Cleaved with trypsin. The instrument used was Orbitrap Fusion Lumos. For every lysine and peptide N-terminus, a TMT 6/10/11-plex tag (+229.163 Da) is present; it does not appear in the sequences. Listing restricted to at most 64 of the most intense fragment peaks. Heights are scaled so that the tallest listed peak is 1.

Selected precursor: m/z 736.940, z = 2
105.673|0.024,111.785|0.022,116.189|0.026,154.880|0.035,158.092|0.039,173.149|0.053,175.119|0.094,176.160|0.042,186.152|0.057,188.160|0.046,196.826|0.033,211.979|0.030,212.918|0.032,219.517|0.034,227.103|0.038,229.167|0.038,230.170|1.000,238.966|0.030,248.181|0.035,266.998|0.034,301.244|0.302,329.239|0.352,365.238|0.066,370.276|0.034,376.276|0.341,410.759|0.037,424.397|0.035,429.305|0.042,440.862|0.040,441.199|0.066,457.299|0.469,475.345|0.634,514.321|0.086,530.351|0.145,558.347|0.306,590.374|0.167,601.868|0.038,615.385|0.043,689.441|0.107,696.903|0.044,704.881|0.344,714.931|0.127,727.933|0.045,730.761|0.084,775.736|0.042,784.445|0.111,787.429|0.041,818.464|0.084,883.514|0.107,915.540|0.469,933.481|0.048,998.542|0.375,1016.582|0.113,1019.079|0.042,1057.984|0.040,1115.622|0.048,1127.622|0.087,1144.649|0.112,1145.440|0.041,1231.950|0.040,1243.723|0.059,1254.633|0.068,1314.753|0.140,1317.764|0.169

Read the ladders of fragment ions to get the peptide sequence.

The precursor at m/z 736.940, charge 2+, has a neutral mass of 1471.865 Da.

Reading from the C-terminal end, the y series starts at water plus a proton (19.018):
y1 376.276: +357.258 = K(+229.16)
y2 475.345: +99.069 = V
y3 590.374: +115.029 = D
y4 689.441: +99.067 = V
y6 915.540: +226.099 = a gap (could be E + P, in either order)
y7 1016.582: +101.042 = T
y8 1144.649: +128.067 = Q
Last y -> MH+ (whole peptide): 328.22 = V with the terminal +229.16

b ions, from the N-terminus, starting at a proton (1.007):
b1 329.239: +328.232 = V with the terminal +229.16
b2 457.299: +128.060 = Q
b3 558.347: +101.048 = T
b5 784.445: +226.098 = a gap (could be E + P, in either order)
b6 883.514: +99.069 = V
b7 998.542: +115.028 = D
From the last b ion up to MH+ less water: 456.32 = a gap (could be K(+229.16) + V, in either order)

Reading, N- to C-terminus: VQT<226.098>VDVK (unresolved stretches are given as masses).

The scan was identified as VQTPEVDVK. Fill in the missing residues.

226.098 = PE (calculated 226.095)
Peptide mass: 1471.865 Da (calculated).

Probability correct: 99%
Peaks accounted for:
227.103,int. PE
230.170,whole tag
301.244,a(1)
329.239,b(1)
376.276,y(1)
429.305,a(2)
441.199,int. PEVD
457.299,b(2)
475.345,y(2)
530.351,a(3)
558.347,b(3)
590.374,y(3)
689.441,y(4)
727.933,precursor-H2O²⁺
784.445,b(5)
883.514,b(6)
915.540,y(6)
998.542,b(7)
1016.582,y(7)
1127.622,y(8)-NH3
1144.649,y(8)